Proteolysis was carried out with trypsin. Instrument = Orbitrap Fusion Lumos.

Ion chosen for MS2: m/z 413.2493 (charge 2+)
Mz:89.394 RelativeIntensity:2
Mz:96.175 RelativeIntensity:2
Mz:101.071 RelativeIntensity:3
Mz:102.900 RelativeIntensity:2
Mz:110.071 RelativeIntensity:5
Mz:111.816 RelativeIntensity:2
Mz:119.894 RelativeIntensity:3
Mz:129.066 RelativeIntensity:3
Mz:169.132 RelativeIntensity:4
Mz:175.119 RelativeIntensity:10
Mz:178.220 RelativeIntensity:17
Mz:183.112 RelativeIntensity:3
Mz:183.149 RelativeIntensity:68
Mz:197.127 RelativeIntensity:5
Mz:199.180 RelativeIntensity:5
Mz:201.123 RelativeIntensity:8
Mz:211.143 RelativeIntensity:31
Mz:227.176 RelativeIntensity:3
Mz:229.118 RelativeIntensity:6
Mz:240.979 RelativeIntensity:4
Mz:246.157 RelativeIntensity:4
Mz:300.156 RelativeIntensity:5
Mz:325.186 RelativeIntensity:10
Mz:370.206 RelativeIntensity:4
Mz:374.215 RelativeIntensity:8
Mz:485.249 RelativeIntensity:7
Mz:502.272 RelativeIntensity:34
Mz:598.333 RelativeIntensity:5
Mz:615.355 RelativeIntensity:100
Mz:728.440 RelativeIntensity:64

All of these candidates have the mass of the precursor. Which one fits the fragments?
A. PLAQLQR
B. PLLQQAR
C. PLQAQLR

B
b and y ions with a match: 4 for A, 7 for B and 4 for C.

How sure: secure, 99%
Peak identities:
101.071  imm(Q)
175.119  y1
183.149  a2
199.180  int(LL-CO)
211.143  b2
227.176  int(LL)
246.157  y2
370.206  int(LQQ)
374.215  y3
485.249  y4-NH3
502.272  y4
598.333  y5-NH3
615.355  y5
728.440  y6